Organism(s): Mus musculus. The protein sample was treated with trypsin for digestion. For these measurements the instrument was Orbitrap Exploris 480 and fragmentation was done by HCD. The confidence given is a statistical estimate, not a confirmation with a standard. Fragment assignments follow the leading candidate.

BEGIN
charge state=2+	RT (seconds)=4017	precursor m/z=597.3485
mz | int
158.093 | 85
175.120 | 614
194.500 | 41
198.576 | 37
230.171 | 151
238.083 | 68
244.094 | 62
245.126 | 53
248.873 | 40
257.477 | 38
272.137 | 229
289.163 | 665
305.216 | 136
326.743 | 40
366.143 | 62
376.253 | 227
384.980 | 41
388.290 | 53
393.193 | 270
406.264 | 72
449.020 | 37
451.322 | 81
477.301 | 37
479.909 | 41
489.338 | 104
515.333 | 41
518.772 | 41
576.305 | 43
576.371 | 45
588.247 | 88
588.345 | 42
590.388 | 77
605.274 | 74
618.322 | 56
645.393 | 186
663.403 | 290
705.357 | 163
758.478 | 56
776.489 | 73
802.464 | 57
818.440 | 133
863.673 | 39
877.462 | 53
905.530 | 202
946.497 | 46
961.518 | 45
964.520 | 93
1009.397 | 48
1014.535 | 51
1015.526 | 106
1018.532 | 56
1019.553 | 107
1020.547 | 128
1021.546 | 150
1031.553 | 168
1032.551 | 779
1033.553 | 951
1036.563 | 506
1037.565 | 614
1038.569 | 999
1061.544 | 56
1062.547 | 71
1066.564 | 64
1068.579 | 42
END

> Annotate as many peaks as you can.
175.120 y1 +R, 289.163 y2 +N, 618.322 y5 +SLE, 705.357 y6 +S, 818.440 y7 +L, 376.253 b1 +(+304.21)-A, 489.338 b2 +L, 576.371 b3 +S, 663.403 b4 +S, 776.489 b5 +L, 905.530 b6 +E, 158.093 y1-17, 272.137 y2-17, 645.393 b4-18, 758.478 b5-18, 588.345 prec-18^2, 305.216 tag ion

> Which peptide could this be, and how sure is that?
(+304.21)-ALSSLENR
Match probability: 0.99

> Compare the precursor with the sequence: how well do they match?
The theoretical value, m/z 597.3441, yields a relative error of +7.4 ppm.

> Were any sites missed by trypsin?
Missed cleavages: none.

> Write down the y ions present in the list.
y1, y2, y5, y6 and y7.

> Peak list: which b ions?
b1, b2, b3, b4, b5 and b6.